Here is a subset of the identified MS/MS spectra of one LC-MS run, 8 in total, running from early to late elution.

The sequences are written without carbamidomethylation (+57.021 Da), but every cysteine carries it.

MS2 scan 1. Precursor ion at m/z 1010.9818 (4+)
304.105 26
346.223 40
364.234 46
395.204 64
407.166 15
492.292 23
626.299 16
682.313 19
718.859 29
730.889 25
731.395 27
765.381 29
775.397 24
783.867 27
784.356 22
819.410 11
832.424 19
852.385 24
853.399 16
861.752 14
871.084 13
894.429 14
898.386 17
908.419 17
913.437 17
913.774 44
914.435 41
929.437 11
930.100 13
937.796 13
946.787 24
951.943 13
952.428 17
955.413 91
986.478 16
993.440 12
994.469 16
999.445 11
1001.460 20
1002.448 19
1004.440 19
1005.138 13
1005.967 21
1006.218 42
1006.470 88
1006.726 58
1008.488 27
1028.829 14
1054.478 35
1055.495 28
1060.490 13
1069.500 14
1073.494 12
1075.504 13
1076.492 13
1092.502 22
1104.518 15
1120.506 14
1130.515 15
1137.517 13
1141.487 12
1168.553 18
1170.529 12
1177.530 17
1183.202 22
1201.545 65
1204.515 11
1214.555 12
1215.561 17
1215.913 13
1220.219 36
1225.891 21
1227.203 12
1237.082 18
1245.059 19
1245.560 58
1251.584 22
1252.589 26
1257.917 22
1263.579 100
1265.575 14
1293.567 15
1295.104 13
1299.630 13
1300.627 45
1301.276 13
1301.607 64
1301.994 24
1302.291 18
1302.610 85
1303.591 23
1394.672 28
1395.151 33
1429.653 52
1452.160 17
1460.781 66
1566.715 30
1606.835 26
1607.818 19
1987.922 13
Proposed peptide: HLIQSADENKDGKLSEEEIAQHHEVFVGSEATDYGR at M+2 (98%)
Protein: Reticulocalbin-3 (PMEA_00022152, A0AAU9VVY2) | Protein positions: 276-311 | Order not fixed by the main ion series: S5-A6, G12-K13, S15-E16, E17-I19, A20-Q21, S29-E30, A31-D33, Y34-R36
Peak assignments: 346.223 = b3-H2O+, 364.234 = b3+, 395.204 = y3+, 492.292 = b4+, 626.299 = b11++, 682.313 = y6+, 718.859 = b13++, 765.381 = b7+, 775.397 = b14++, 783.867 = y14++, 852.385 = y15++, 894.429 = b8+, 898.386 = y8+, 913.774 = b24+++, 930.100 = y25+++, 946.787 = b25+++, 951.943 = y17++, 955.413 = y9+, 1005.967 = parent-H2O++++, 1006.218 = parent-NH3++++, 1006.470 = parent-NH3++++ isotope, 1006.726 = parent-NH3++++ 2nd isotope, 1008.488 = b9+, 1028.829 = b27+++, 1054.478 = y10+, 1060.490 = b19-NH3++, 1130.515 = y30+++, 1137.517 = y20++, 1168.553 = b21++, 1183.202 = y32+++, 1201.545 = y11+, 1215.561 = b33+++, 1225.891 = y33+++, 1237.082 = b22++, 1245.560 = y22++, 1251.584 = b11+, 1252.589 = b11+ isotope, 1263.579 = y34+++, 1293.567 = y23-NH3++, 1300.627 = y12+, 1301.276 = y35+++, 1301.607 = y35+++ isotope, 1394.672 = y25++, 1429.653 = y13+, 1452.160 = y26++, 1566.715 = y14+

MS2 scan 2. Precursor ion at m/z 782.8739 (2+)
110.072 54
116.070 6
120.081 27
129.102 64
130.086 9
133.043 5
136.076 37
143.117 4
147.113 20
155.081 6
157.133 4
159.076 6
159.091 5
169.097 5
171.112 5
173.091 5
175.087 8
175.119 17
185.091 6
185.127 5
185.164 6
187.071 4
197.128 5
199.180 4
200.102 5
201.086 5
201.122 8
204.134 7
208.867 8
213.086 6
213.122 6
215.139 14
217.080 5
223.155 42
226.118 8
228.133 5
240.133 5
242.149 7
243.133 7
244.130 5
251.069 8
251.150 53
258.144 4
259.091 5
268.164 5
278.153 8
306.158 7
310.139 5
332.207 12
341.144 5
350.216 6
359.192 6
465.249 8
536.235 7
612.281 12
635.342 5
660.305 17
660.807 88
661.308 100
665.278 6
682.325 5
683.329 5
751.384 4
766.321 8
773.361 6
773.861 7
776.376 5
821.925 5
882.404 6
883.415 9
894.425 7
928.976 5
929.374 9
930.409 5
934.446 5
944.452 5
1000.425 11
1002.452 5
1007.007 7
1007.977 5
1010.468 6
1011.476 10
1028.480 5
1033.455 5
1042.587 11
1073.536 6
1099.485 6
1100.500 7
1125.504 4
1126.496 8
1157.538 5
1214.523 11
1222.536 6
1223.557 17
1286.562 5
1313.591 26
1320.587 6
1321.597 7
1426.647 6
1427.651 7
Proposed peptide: HLVDVAYTEEEMK at M+1 (99%)
Order not fixed by the main ion series: H1-L2
Peak assignments: 110.072 = imm H, 129.102 = y1-H2O+, 130.086 = y1-NH3+, 136.076 = imm Y, 147.113 = y1+, 223.155 = a2+, 251.150 = b2+, 278.153 = y2+, 332.207 = b3-H2O+, 350.216 = b3+, 465.249 = b4+, 536.235 = y4+, 635.342 = b6+, 665.278 = y5+, 766.321 = y6+, 773.361 = parent-H2O++, 773.861 = parent-NH3++, 929.374 = y7+, 1000.425 = y8+, 1099.485 = y9+, 1157.538 = b10+, 1214.523 = y10+, 1313.591 = y11+

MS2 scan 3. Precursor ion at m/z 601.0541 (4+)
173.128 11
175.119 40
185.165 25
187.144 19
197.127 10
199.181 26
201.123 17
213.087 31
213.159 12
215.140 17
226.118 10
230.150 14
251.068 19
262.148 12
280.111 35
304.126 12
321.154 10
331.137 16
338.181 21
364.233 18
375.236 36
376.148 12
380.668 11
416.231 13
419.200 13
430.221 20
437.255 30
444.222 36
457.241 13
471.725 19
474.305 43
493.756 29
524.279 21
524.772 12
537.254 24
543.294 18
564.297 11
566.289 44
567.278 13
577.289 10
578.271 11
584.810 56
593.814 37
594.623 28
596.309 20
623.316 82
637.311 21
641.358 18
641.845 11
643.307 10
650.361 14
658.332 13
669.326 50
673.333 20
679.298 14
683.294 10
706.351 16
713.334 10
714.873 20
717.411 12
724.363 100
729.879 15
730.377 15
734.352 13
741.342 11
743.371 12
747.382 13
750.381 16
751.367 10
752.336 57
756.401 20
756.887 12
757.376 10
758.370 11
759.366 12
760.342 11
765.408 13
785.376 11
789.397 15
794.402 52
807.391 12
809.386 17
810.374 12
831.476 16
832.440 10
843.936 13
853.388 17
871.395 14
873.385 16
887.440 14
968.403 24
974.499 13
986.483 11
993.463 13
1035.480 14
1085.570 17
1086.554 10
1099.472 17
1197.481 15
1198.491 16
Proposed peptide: ILHEAEGHVVTLETM[+15.9949]TGEVYR at M+1 (99%)
Order not fixed by the main ion series: I1-H3, E4-G7
Peak assignments: 175.119 = y1+, 199.181 = a2+, 321.154 = y2-NH3+, 338.181 = y2+, 364.233 = b3+, 437.255 = y3+, 444.222 = b8++, 493.756 = b9++, 543.294 = b10++, 566.289 = y4+, 584.810 = b11-H2O++, 593.814 = b11++, 596.309 = parent-H2O++++, 623.316 = y5+, 641.358 = b12-H2O++, 650.361 = b12++, 706.351 = y6-H2O+, 714.873 = b13++, 724.363 = y6+, 750.381 = b7+, 756.401 = b14-H2O++, 757.376 = y13++, 765.408 = b14++, 853.388 = y7-H2O+, 871.395 = y7+, 887.440 = b8+, 1085.570 = b10+

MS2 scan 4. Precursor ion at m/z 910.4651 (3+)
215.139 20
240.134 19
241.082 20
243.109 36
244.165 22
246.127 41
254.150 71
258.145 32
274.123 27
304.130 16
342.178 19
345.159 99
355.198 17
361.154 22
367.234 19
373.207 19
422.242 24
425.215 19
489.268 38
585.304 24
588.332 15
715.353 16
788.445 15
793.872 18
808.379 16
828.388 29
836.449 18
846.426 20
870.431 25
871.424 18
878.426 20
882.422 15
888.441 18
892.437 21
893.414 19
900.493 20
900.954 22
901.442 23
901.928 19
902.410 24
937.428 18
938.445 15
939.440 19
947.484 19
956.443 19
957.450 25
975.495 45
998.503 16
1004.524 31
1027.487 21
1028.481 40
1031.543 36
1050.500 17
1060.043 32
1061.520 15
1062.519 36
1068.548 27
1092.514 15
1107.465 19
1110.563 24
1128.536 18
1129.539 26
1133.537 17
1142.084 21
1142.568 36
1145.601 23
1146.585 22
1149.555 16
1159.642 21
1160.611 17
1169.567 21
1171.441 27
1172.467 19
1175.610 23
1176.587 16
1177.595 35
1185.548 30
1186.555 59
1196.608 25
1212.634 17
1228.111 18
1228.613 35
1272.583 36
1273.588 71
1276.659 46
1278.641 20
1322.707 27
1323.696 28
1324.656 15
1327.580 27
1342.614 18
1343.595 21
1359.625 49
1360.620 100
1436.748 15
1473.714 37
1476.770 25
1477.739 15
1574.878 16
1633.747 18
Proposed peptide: ASITAM[+15.9949]QNTTQQIYKDQSLVNVEK at M+3 (99%)
Order not fixed by the main ion series: A1-I3, T9-I13, D16-Q17, S18-L19, V22-K24
Peak assignments: 244.165 = a3+, 254.150 = b3-H2O+, 258.145 = y2-H2O+, 355.198 = b4-H2O+, 373.207 = b4+, 489.268 = y4+, 588.332 = y5+, 788.445 = y7+, 870.431 = b9-CH4SO+, 947.484 = y16++, 1004.524 = y17++, 1031.543 = y9+, 1060.043 = y18-NH3++, 1061.520 = b19-NH3++, 1068.548 = y18++, 1110.563 = b20-H2O++, 1133.537 = y19-NH3++, 1142.084 = y19++, 1159.642 = y10+, 1176.587 = b21++, 1177.595 = y20++, 1228.111 = y21++, 1228.613 = y21++ isotope, 1273.588 = b12-H2O+, 1322.707 = y11+

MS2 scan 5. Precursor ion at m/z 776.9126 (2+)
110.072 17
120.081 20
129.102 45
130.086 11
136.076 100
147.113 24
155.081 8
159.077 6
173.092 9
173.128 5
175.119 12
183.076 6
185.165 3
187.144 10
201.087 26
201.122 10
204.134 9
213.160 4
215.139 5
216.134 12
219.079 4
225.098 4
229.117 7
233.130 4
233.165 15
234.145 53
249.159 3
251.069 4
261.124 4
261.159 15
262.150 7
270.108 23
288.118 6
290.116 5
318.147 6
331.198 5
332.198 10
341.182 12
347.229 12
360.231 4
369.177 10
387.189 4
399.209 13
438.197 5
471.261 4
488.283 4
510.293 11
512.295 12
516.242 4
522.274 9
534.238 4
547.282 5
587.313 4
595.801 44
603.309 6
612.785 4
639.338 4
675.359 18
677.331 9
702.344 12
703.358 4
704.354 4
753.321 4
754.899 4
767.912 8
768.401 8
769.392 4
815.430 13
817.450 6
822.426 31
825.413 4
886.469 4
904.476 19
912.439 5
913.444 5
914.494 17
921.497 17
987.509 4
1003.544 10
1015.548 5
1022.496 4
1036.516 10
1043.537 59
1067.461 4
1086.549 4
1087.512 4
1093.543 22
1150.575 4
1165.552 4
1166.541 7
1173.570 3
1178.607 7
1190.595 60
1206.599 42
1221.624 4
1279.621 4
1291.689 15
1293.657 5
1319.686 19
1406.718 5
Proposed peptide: IFAAM[+15.9949]VSTLDQGVGK (90%)
Mass error: +9.0 ppm | Order not fixed by the main ion series: I1-F2, T8-L9, G12-V13
Peak assignments: 120.081 = imm F, 129.102 = y1-H2O+, 130.086 = y1-NH3+, 147.113 = y1+, 204.134 = y2+, 233.165 = a2+, 261.159 = b2+, 332.198 = b3+, 360.231 = y4+, 471.261 = y5-NH3+, 488.283 = y5+, 603.309 = y6+, 767.912 = parent-H2O++, 768.401 = parent-NH3++, 817.450 = y8+, 886.469 = y9-H2O+, 904.476 = y9+, 1003.544 = y10+, 1150.575 = y11+, 1221.624 = y12+, 1406.718 = b14+
Probable second peptide in the scan: TITRDDLVEYISK/2 at m/z 776.91, with 215.139 = b2+, 234.145 = y2+, 347.229 = y3+, 510.293 = y4+, 587.313 = b5+, 639.338 = y5+, 702.344 = b6+, 815.430 = b7+, 914.494 = b8+, 1043.537 = b9+, 1206.599 = b10+, 1319.686 = b11+

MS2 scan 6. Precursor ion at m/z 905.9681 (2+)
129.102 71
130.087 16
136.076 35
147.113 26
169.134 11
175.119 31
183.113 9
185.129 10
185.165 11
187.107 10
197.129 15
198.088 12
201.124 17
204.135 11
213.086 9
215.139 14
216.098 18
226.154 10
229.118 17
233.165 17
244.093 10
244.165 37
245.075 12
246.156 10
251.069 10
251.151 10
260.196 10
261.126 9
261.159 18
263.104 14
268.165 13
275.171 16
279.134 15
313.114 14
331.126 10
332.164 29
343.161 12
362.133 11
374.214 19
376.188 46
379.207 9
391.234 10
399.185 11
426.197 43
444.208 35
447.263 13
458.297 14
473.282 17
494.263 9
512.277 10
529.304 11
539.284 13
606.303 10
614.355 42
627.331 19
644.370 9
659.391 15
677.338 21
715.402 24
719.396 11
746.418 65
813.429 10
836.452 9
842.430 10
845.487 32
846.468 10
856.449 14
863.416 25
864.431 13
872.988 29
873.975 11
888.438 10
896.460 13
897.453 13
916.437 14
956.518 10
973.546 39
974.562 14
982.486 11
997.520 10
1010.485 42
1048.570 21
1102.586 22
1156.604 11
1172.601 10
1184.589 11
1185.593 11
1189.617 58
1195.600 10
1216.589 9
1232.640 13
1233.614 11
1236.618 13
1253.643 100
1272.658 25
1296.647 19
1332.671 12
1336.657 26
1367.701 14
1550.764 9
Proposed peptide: LDNTLPSNVHAAWFPK at M+1 (99%)
Protein: F5/8 type C domain-containing protein (PMEA_00001637, A0AAU9WC68) | Protein positions: 996-1011 | Order not fixed by the main ion series: L1-D2, S7-V9
Peak assignments: 129.102 = y1-H2O+, 130.087 = y1-NH3+, 147.113 = y1+, 201.124 = a2+, 226.154 = y2-H2O+, 229.118 = b2+, 244.165 = y2+, 313.114 = internal DNT-H2O, 331.126 = internal DNT, 343.161 = b3+, 374.214 = y3-NH3+, 379.207 = internal VHAA, 391.234 = y3+, 426.197 = b4-H2O+, 444.208 = b4+, 539.284 = b5-H2O+, 606.303 = internal PSNVHA, 627.331 = y11++, 719.396 = y6+, 856.449 = y7+, 896.460 = parent-H2O++, 1156.604 = y10+, 1216.589 = b12-NH3+, 1233.614 = b12+, 1236.618 = y11-NH3+, 1253.643 = y11+

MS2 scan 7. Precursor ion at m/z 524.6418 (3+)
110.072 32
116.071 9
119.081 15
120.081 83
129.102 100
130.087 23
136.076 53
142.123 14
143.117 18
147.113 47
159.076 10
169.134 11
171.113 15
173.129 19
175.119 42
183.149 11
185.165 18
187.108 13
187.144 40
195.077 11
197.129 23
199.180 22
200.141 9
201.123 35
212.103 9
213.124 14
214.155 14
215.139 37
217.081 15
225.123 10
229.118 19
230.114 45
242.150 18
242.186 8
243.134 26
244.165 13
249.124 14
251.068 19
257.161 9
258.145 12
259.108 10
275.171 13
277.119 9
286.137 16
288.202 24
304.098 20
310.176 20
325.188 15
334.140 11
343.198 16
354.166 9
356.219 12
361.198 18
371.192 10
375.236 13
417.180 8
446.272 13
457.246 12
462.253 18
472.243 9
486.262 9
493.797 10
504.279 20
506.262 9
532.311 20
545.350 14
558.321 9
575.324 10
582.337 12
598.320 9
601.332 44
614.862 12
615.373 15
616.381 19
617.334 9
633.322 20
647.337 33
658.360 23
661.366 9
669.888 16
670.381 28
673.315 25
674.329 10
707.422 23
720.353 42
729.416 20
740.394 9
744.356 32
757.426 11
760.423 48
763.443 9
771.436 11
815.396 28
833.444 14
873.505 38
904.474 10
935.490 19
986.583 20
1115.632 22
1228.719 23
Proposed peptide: ITQLELLLDKEQK at M+1 (99%)
Order not fixed by the main ion series: K10-E11
Peak assignments: 129.102 = y1-H2O+, 130.087 = y1-NH3+, 147.113 = y1+, 187.144 = a2+, 197.129 = b2-H2O+, 215.139 = b2+, 257.161 = y2-H2O+, 258.145 = y2-NH3+, 275.171 = y2+, 325.188 = b3-H2O+, 343.198 = b3+, 356.219 = internal LEL, 371.192 = internal QLE, 472.243 = internal TQLE, 493.797 = y8++, 532.311 = y4+, 558.321 = y9++, 614.862 = y10++, 647.337 = y5+, 669.888 = y11-H2O++, 670.381 = y11-NH3++, 729.416 = y12++, 760.423 = y6+, 873.505 = y7+, 986.583 = y8+, 1115.632 = y9+, 1228.719 = y10+

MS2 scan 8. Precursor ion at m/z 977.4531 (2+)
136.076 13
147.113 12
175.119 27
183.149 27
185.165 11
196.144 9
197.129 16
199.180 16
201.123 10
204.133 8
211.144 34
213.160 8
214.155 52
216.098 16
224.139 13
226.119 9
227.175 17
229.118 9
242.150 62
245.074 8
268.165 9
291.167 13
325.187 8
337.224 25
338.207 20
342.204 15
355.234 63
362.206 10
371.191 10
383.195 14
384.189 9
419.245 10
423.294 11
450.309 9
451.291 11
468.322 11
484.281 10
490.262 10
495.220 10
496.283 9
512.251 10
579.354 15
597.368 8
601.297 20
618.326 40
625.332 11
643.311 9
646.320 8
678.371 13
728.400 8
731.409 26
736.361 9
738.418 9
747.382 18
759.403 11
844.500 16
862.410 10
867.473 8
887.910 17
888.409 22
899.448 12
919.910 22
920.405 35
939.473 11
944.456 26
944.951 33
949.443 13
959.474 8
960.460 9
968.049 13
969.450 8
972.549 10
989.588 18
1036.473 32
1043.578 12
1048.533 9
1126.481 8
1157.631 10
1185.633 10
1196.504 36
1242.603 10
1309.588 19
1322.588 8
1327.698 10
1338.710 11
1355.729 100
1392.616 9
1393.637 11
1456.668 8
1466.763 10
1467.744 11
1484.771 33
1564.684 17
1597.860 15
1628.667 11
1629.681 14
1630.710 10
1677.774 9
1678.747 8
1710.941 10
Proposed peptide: LPLGDM[+15.9949]LCSSDEAQLMR at M+2 (99%)
Order not fixed by the main ion series: G4-M6, E12-Q14, L15-M16
Peak assignments: 175.119 = y1+, 183.149 = a2+, 211.144 = b2+, 419.245 = y3+, 643.311 = b6+, 747.382 = y6+, 862.410 = y7+, 887.910 = y16-CH4SO++, 888.409 = y16-CH4SO++ isotope, 919.910 = y16++, 920.405 = y16++ isotope, 944.456 = parent-CH4SO++, 944.951 = parent-CH4SO++ isotope, 949.443 = y8+, 1036.473 = y9+, 1196.504 = y10+, 1309.588 = y11+, 1392.616 = y12-CH4SO+, 1564.684 = y14-CH4SO+, 1628.667 = y14+, 1629.681 = y14+ isotope

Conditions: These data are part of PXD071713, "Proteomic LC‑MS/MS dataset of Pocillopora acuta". The analysed material came from Pocillopora acuta. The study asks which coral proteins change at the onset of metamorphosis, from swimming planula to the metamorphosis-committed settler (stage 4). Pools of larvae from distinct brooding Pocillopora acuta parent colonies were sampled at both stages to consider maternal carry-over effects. Conditions of this sample: material: whole larvae (pool of 10); time: planula larva. The proteins had been digested by trypsin. Spectra were recorded on Q Exactive HF using HCD fragmentation.